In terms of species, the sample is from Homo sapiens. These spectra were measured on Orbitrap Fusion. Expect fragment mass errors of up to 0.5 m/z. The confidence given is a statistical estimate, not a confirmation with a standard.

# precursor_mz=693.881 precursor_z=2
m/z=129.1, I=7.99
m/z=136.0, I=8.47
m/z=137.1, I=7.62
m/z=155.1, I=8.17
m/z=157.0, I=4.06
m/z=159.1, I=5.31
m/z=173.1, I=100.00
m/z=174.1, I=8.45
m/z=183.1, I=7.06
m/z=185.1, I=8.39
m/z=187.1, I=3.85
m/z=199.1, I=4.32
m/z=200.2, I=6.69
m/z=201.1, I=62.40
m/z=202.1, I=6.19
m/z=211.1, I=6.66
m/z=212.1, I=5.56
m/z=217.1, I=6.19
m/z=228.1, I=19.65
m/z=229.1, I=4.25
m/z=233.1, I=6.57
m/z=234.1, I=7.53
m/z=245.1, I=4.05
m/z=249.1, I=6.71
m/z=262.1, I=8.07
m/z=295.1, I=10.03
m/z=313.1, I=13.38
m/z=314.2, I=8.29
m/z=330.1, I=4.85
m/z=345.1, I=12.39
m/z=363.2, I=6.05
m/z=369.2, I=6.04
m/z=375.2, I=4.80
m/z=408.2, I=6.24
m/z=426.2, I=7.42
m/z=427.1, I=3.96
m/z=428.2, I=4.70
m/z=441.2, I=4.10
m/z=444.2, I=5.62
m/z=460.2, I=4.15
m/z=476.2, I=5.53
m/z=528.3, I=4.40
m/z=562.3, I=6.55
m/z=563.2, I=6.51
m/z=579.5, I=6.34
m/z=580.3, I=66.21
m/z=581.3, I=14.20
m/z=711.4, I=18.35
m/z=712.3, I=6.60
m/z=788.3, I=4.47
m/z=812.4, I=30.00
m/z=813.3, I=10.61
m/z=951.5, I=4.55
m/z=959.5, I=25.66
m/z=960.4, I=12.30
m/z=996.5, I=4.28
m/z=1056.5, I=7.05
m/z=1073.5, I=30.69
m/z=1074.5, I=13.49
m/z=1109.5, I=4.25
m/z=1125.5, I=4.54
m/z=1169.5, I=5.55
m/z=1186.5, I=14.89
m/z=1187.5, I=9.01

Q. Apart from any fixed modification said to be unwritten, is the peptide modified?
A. Yes, record a heavy SILAC label on K12.

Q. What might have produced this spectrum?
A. TVINFTMPNTIK(+8) 0.99

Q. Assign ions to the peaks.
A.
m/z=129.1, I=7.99 none
m/z=136.0, I=8.47 none
m/z=137.1, I=7.62 none
m/z=155.1, I=8.17 y1
m/z=157.0, I=4.06 none
m/z=159.1, I=5.31 none
m/z=173.1, I=100.00 a2
m/z=174.1, I=8.45 none
m/z=183.1, I=7.06 b2-H2O
m/z=185.1, I=8.39 none
m/z=187.1, I=3.85 none
m/z=199.1, I=4.32 none
m/z=200.2, I=6.69 none
m/z=201.1, I=62.40 b2
m/z=202.1, I=6.19 none
m/z=211.1, I=6.66 none
m/z=212.1, I=5.56 none
m/z=217.1, I=6.19 none
m/z=228.1, I=19.65 none
m/z=229.1, I=4.25 none
m/z=233.1, I=6.57 none
m/z=234.1, I=7.53 none
m/z=245.1, I=4.05 none
m/z=249.1, I=6.71 none
m/z=262.1, I=8.07 none
m/z=295.1, I=10.03 none
m/z=313.1, I=13.38 none
m/z=314.2, I=8.29 b3
m/z=330.1, I=4.85 none
m/z=345.1, I=12.39 none
m/z=363.2, I=6.05 none
m/z=369.2, I=6.04 y3
m/z=375.2, I=4.80 none
m/z=408.2, I=6.24 none
m/z=426.2, I=7.42 none
m/z=427.1, I=3.96 none
m/z=428.2, I=4.70 b4
m/z=441.2, I=4.10 none
m/z=444.2, I=5.62 none
m/z=460.2, I=4.15 none
m/z=476.2, I=5.53 none
m/z=528.3, I=4.40 none
m/z=562.3, I=6.55 y5-H2O
m/z=563.2, I=6.51 none
m/z=579.5, I=6.34 none
m/z=580.3, I=66.21 y5
m/z=581.3, I=14.20 y5 M+1
m/z=711.4, I=18.35 y6
m/z=712.3, I=6.60 y6 M+1
m/z=788.3, I=4.47 none
m/z=812.4, I=30.00 y7
m/z=813.3, I=10.61 y7 M+1
m/z=951.5, I=4.55 none
m/z=959.5, I=25.66 y8
m/z=960.4, I=12.30 y8 M+1
m/z=996.5, I=4.28 none
m/z=1056.5, I=7.05 y9-NH3
m/z=1073.5, I=30.69 y9
m/z=1074.5, I=13.49 y9 M+1
m/z=1109.5, I=4.25 none
m/z=1125.5, I=4.54 none
m/z=1169.5, I=5.55 y10-NH3
m/z=1186.5, I=14.89 y10
m/z=1187.5, I=9.01 y10 M+1